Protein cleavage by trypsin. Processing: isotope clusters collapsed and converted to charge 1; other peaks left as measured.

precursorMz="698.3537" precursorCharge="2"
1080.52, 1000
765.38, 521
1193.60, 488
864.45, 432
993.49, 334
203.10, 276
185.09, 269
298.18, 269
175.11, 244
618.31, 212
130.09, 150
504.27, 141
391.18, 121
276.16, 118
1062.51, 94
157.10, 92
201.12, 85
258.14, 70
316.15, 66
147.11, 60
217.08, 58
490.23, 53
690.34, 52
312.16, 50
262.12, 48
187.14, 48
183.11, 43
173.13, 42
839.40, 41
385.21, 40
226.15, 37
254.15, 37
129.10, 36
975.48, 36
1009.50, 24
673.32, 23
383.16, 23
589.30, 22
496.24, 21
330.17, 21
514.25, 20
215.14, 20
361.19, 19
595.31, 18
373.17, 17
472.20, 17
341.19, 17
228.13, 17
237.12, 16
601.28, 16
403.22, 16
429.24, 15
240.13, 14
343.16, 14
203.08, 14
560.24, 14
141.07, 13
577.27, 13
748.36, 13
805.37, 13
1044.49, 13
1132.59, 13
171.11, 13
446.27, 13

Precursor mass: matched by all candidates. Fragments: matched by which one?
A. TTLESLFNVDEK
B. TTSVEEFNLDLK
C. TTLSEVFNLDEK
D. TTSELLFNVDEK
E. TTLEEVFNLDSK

C
For the b and y ions, the match counts are 7 for A, 3 for B, 12 for C, 6 for D and 4 for E.

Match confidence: secure, 99%
Annotated peaks:
* 129.10 = y1-H2O+
* 130.09 = y1-NH3+
* 147.11 = y1+
* 173.13 = internal LS-CO
* 175.11 = a2+
* 183.11 = internal LS-H2O
* 185.09 = b2-H2O+
* 187.14 = internal TL-CO
* 201.12 = internal LS
* 203.10 = b2+
* 215.14 = internal TL
* 217.08 = internal SE
* 228.13 = internal NL
* 258.14 = y2-H2O+
* 262.12 = internal FN
* 276.16 = y2+
* 298.18 = b3-H2O+
* 312.16 = internal LSE-H2O
* 316.15 = internal SEV
* 330.17 = internal LSE
* 361.19 = internal VFN
* 373.17 = y3-H2O+
* 385.21 = b4-H2O+
* 391.18 = y3+
* 403.22 = b4+
* 472.20 = internal NLDE
* 490.23 = internal EVFN
* 504.27 = y4+
* 514.25 = b5-H2O+
* 601.28 = y5-NH3+
* 618.31 = y5+
* 748.36 = y6-NH3+
* 765.38 = y6+
* 864.45 = y7+
* 975.48 = y8-H2O+
* 993.49 = y8+
* 1062.51 = y9-H2O+
* 1080.52 = y9+
* 1193.60 = y10+